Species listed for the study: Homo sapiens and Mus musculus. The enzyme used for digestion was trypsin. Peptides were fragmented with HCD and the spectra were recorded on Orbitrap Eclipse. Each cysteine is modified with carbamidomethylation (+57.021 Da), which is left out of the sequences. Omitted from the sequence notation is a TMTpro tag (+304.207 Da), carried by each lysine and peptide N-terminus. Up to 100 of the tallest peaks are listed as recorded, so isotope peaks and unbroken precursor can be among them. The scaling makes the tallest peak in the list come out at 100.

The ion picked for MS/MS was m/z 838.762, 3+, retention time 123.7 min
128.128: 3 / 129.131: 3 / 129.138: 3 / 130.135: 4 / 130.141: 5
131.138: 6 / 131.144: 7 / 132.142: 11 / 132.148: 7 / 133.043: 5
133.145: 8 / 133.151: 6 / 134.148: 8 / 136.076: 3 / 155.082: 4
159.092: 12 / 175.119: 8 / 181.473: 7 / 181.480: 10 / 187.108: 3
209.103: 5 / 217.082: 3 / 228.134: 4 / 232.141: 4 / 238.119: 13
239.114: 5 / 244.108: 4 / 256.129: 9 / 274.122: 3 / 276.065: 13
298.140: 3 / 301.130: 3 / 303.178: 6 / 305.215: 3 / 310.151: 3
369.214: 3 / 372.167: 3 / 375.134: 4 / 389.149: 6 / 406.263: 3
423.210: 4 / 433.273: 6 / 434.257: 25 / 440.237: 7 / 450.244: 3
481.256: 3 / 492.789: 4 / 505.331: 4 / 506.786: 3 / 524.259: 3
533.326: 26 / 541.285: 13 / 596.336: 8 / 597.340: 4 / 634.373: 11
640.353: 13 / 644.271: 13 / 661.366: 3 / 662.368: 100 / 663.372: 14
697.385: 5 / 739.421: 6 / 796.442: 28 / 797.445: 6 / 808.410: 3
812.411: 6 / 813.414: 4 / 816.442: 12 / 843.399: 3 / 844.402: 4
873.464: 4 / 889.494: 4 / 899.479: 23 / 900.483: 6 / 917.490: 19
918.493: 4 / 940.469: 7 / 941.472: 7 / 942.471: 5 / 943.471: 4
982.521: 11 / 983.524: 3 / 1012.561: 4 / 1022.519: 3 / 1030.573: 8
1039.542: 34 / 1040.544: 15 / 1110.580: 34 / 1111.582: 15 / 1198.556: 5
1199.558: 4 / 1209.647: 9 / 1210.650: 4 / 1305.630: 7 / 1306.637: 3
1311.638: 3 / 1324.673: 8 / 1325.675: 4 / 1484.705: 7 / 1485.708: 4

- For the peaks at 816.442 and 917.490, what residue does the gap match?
  A residue mass of 101.048, that of threonine (T), matches the observed gap of 101.048.

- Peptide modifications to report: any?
  No modification to report.

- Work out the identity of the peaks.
    175.119 y1
  232.141 y2
  303.178 y3
  440.237 y4
  541.285 y5
  640.353 y6
  739.421 y7
  796.442 y8
  982.521 y9
  1039.542 y10
  1110.580 y11
  1209.647 y12
  1324.673 y13
  1484.705 y14
  434.257 b1
  533.326 b2
  662.368 b3
  816.442 b5
  917.490 b6
  1030.573 b7
  1305.630 b9
  423.210 y4-NH3
  524.259 y5-NH3
  1022.519 y10-NH3
  899.479 b6-H2O
  1012.561 b7-H2O
  406.263 a1
  505.331 a2
  634.373 a3
  889.494 a6
  155.082 int(PG)
  209.103 int(HA)
  228.134 int(VAG)
  238.119 int(PGT-H2O)
  239.114 int(TH)
  244.108 int(GW)
  256.129 int(PGT)
  274.122 int(LC)
  276.065 int(CD)
  301.130 int(GWG)
  310.151 int(THA)
  369.214 int(PGTL)
  372.167 int(AGWG)
  375.134 int(CDV)
  389.149 int(LCD)
  644.271 int(PGTLCD)
  133.043 C(cam) immonium
  159.092 W immonium
  305.215 intact tag
  128.128 tag reporter
  129.131 tag reporter
  129.138 tag reporter
  130.135 tag reporter
  130.141 tag reporter
  131.138 tag reporter
  131.144 tag reporter
  132.142 tag reporter
  132.148 tag reporter
  133.145 tag reporter
  133.151 tag reporter
  134.148 tag reporter
  663.372 b3+i
  797.445 y8+i
  900.483 b6-H2O+i
  918.493 b6+i
  983.524 y9+i
  1040.544 y10+i
  1111.582 y11+i
  1210.650 y12+i
  1306.637 b9+i
  1325.675 y13+i
  1485.708 y14+i

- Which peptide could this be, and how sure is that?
  EVEPGTLCDVAGWGVVTHAGR (99%)
Another precursor seems to contribute: AGYTDQVVIGM(+15.99)DVAASEFYR (3+, m/z 838.08): b2 433.273, b3 596.336, b4 697.385, b5 812.411, y7 843.399, b6 940.469, y8 942.471